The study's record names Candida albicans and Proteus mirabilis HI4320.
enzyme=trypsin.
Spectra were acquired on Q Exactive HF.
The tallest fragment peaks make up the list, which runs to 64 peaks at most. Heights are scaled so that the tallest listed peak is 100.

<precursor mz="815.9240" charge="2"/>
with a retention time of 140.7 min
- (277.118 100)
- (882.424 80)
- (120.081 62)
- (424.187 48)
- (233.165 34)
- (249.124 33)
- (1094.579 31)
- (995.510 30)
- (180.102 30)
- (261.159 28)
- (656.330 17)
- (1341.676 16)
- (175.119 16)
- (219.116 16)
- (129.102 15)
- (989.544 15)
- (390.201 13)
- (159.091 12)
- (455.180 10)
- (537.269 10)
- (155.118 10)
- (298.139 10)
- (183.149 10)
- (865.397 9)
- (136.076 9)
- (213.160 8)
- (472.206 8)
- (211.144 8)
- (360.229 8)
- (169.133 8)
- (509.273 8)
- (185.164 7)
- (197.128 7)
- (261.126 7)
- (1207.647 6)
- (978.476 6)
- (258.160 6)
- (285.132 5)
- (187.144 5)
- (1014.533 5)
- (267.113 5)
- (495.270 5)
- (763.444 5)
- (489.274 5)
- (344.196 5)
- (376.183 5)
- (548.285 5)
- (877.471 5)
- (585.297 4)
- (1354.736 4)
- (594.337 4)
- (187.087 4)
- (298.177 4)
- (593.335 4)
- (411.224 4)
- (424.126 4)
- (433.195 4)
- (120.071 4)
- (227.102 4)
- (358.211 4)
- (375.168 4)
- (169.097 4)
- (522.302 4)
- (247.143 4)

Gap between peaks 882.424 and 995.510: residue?
gap=113.086; residue=leucine or isoleucine (L/I); residue mass=113.084

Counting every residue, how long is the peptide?
The peptide has 13 residues.

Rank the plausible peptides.
FEFIVLPEAIHC[+57.0215]R
Probability correct: 0.99

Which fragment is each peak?
277.118 → b2+
882.424 → y7+
120.081 → F immonium
424.187 → b3+
233.165 → int. FI-CO
249.124 → a2+
1094.579 → y9+
995.510 → y8+
261.159 → int. FI
656.330 → y5+
175.119 → y1+
390.201 → int. EFI
455.180 → y3-NH3+
537.269 → b4+
298.139 → int. PEA
183.149 → int. LP-CO
865.397 → y7-NH3+
213.160 → int. IV
472.206 → y3+
211.144 → int. LP
360.229 → int. FIV
509.273 → a4+
185.164 → int. IV-CO
978.476 → y8-NH3+
489.274 → int. EFIV
548.285 → int. PEAIH
585.297 → y4+
1354.736 → y11+
411.224 → int. LPEA
227.102 → int. PE